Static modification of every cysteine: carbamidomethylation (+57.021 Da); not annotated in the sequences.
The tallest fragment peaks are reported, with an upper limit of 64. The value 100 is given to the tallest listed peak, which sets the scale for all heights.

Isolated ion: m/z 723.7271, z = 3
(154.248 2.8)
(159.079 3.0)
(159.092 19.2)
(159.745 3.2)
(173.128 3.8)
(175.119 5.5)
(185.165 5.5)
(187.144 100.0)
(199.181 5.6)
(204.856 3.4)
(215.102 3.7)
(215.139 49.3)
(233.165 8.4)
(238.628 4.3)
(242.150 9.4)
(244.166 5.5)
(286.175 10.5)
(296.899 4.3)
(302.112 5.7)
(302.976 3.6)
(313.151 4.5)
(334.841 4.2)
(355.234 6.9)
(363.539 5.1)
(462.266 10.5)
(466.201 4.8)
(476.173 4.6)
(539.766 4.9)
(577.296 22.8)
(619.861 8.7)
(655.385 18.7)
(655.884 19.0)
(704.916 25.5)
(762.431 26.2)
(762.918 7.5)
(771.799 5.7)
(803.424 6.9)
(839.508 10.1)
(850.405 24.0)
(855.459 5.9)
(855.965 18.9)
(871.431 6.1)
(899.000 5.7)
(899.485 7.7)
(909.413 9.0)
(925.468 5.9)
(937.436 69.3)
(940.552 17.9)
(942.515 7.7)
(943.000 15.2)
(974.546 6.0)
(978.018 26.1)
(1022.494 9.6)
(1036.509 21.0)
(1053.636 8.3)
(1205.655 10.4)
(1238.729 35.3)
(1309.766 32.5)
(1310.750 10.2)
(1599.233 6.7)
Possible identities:
* TLASSWDVAGGALTHSLLLTR 99%
Modifications: none
Molecular formula: C96H157N27O30
Monoisotopic mass: 2168.1590 Da
Precursor error: +0.2 ppm
Matched intensity: 57%
Observed mass: 2168.159 Da
Assigned peaks:
  159.092 Imm-W
  175.119 y(1)
  187.144 a(2)
  215.102 internal DV
  215.139 b(2)
  242.150 internal GAL
  286.175 b(3)
  302.112 internal WD
  462.266 y(8)-NH3²⁺
  619.861 y(12)²⁺
  655.385 y(13)²⁺
  655.884 y(13)²⁺ iso1
  704.916 y(14)²⁺
  762.431 y(15)²⁺
  839.508 y(7)
  855.459 y(16)²⁺
  899.000 y(17)²⁺
  940.552 y(8)
  942.515 y(18)²⁺
  978.018 y(19)²⁺
  1053.636 y(9)
  1238.729 y(12)
  1309.766 y(13)

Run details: Sample: Homo sapiens. Sample conditions: run type: fraction series; strain: Hep3B; material: cells; health: hepatocellular carcinoma; method: Q Exactive, data-dependent LC-MS/MS; fraction: fraction 18. Spectra were acquired by HCD fragmentation.